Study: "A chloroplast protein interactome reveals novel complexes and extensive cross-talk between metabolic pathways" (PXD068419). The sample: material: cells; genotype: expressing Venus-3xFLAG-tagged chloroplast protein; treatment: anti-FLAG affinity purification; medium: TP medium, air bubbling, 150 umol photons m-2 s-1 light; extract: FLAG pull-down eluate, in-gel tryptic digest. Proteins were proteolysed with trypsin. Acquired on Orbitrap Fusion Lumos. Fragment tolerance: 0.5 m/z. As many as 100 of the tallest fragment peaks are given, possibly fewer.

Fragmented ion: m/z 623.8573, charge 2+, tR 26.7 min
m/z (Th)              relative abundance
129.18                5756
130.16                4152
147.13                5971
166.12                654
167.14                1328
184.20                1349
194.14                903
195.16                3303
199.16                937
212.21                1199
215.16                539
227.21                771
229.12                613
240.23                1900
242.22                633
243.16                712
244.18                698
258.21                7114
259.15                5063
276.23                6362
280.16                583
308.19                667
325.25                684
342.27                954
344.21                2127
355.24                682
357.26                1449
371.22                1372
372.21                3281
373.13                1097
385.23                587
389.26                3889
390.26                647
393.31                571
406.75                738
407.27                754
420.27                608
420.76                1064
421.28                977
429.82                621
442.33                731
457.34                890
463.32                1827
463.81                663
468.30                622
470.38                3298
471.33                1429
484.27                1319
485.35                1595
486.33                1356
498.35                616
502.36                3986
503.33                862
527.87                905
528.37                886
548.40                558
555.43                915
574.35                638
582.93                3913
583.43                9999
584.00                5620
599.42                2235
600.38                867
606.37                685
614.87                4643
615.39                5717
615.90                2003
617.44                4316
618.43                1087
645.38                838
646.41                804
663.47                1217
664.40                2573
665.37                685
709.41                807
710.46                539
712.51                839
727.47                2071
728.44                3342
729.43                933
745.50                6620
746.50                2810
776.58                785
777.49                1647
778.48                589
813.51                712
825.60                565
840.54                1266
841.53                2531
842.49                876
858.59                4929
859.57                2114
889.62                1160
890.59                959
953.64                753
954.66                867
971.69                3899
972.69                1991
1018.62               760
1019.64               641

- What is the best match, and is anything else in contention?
  QM[Oxidation]IIKDILEK
Estimated confidence: confident, 99%
Other possibilities: -

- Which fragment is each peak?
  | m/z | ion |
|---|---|
| 258.21 | b2-H2O |
| 745.50 | y6 |
| 276.23 | y2 |
| 147.13 | y1 |
| 129.18 | y1-H2O |
| 858.59 | y7 |
| 614.87 | precursor-H2O++ |
| 617.44 | y5 |
| 502.36 | y4 or b4 |
| 971.69 | y8 |
| 389.26 | y3 or b3 |
| 372.21 | b3-NH3 |
| 746.50 | y6 isotope |
| 841.53 | b7-NH3 |
| 599.42 | y5-H2O |
| 859.57 | y7 isotope |
| 727.47 | b6-H2O or y6-H2O |
| 972.69 | y8 isotope |
| 485.35 | b4-NH3 or y4-NH3 |
| 371.22 | b3-H2O |
| 484.27 | b4-H2O |
| 840.54 | b7-H2O |
| 373.13 | b3-NH3 isotope |
| 618.43 | y5 isotope |
| 842.49 | b7-NH3 isotope |
| 954.66 | y8-NH3 or b8-NH3 |

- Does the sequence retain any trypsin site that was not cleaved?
  Missed cleavage count: 1; located after K5.

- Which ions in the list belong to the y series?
  y1, y2, y5, y6, y7 and y8.

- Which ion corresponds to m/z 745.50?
  Peak at m/z 745.50, assigned y6: the last 6 residues (KDILEK), charge 1+.

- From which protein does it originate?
  Small ribosomal subunit protein uS2c (rps2-1, O47027), residues 446 to 455 (other genes whose proteins hold it: 1).